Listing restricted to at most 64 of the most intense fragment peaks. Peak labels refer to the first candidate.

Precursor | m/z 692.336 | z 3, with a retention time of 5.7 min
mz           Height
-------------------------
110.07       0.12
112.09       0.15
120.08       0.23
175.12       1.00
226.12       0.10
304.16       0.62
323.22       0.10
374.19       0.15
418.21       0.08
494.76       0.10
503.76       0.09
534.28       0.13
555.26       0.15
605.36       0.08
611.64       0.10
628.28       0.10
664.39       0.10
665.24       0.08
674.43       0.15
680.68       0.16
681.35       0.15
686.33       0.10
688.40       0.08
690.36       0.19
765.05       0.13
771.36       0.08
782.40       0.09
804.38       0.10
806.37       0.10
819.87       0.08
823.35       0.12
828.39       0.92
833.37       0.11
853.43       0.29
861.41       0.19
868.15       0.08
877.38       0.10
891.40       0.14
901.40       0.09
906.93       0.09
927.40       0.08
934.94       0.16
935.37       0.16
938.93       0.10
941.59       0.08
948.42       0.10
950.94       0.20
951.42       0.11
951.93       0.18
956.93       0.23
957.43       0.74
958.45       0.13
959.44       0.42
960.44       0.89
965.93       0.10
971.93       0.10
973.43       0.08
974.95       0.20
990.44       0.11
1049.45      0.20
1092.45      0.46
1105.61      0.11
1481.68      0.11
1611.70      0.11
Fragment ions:
y1 +R	175.12
y2 +E	304.16
y7	804.38
y8 +G	861.41
y14²⁺	771.36
y15²⁺ +N	828.39
b2 +[TMTpro]-DN	534.28
b3 +F	681.35
b4 +T	782.40
b5 +A	853.43
y10-NH3	1092.45
y15-NH3²⁺	819.87
parent-H2O³⁺	686.33
Imm-R-NH3	112.09
Imm-F	120.08
Proposed sequence: [TMTpro]-DNFTAIPEGTNGVEER + a sodium ion in place of a proton (+21.982 Da) (site open)
Assignment confidence: 0.90
Not ruled out: none close
Protein: Dihydropyrimidinase-related protein 3 (DPYSL3, Q14195) | Protein positions: 346-361 | Species: Homo sapiens | Observed mass: 2073.986 Da

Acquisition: Sample organism: Homo sapiens. Sample conditions: run type: fraction series; material: spinal cord tissue; extract: high-pH reversed-phase peptide fraction; fraction: 43. The protein sample was treated with trypsin for digestion. Which instrument and fragmentation? Orbitrap Astral and HCD.